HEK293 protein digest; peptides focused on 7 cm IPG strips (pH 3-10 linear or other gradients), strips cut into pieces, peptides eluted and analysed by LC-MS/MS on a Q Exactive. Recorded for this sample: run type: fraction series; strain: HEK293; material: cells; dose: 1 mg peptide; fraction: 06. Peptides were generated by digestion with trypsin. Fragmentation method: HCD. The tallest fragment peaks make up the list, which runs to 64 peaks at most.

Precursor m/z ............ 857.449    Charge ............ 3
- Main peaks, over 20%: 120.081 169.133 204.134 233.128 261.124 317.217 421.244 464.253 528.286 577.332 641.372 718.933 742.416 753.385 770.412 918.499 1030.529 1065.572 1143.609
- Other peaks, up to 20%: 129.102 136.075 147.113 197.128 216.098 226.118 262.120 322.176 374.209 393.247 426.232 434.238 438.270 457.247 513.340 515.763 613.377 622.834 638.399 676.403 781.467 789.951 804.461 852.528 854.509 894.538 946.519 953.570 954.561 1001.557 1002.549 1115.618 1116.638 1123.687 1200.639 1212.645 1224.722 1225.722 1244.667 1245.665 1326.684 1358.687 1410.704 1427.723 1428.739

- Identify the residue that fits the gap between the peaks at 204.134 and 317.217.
  The gap equals 113.083 and corresponds to leucine or isoleucine (L/I), which has a residue mass of 113.084.

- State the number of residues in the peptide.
  22 residues in total.

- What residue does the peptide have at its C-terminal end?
  Lysine, symbol K.

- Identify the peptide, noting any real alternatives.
  #1 RTAQAIEPYITNFFNQVLM[Oxidation]LGK - confident, 99%

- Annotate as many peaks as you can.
  120.081 imm F, 129.102 y1-18, 136.075 imm Y, 147.113 y1, 204.134 y2, 216.098 TN internal, 233.128 PY-28 internal, 261.124 PY internal, 262.120 NF internal, 317.217 y3, 374.209 PYI internal, 434.238 b8(2+), 457.247 b4, 464.253 y4, 513.340 y5-64, 515.763 b9(2+), 528.286 b5, 577.332 y5, 613.377 a6, 622.834 b11(2+), 641.372 b6, 676.403 y6, 742.416 a7, 753.385 b13(2+), 770.412 b7, 804.461 y7, 854.509 y8-64, 918.499 y8, 1030.529 b9, 1065.572 y9, 1115.618 a10, 1143.609 b10, 1212.645 y10, 1244.667 b11, 1326.684 y11, 1358.687 b12, 1410.704 y12-17, 1427.723 y12, 1428.739 y12+i

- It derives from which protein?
  Sister chromatid cohesion protein PDS5 homolog B (PDS5B, Q9NTI5), residues 224 to 245.